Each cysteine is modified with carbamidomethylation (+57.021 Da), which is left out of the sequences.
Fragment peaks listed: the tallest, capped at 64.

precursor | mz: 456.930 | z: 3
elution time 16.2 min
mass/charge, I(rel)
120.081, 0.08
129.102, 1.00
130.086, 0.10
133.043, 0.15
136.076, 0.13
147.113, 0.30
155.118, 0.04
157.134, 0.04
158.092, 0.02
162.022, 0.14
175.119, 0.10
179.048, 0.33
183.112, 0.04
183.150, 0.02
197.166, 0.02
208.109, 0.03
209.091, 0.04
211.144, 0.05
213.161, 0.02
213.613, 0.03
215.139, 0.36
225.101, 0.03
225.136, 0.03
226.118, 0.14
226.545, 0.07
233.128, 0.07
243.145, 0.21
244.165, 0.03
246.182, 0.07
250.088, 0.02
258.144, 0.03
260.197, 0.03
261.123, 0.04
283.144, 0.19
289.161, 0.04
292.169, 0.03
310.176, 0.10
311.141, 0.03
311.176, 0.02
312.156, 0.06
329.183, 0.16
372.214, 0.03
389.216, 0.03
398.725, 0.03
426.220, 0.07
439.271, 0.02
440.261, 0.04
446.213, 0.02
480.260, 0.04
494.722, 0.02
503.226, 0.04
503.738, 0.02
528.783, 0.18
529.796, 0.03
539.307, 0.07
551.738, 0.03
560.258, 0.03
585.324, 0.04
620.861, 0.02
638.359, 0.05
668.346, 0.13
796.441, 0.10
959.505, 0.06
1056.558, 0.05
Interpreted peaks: 175.119 [y1]; 289.161 [y2]; 426.220 [y3]; 213.613 [y3 2+]; 539.307 [y4]; 668.346 [y5]; 796.441 [y6]; 398.725 [y6 2+]; 959.505 [y7]; 480.260 [y7 2+]; 1056.558 [y8]; 528.783 [y8 2+]; 585.324 [y9 2+]; 158.092 [y1-NH3]; 183.112 [b2-NH3]; 389.216 [internal-PYK]; 136.076 [imm(Y)]
Rank 1: KALPYKEIHNR (high)
Chemical formula: C62H101N19O16 | Calculated mass: 1367.7674 Da | Intensity explained: 21% | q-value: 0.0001 | Precursor neutral mass: 1367.768 Da | Residues whose order the peaks leave open: K1-A2

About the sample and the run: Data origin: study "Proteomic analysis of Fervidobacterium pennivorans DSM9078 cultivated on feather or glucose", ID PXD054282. The sample analysed here came from Fervidobacterium pennivorans DSM 9078. Recorded for this sample: strain: DSM 9078; genome: CP003260. Proteins were cut into peptides with trypsin. MS/MS acquired on Orbitrap Exploris 480.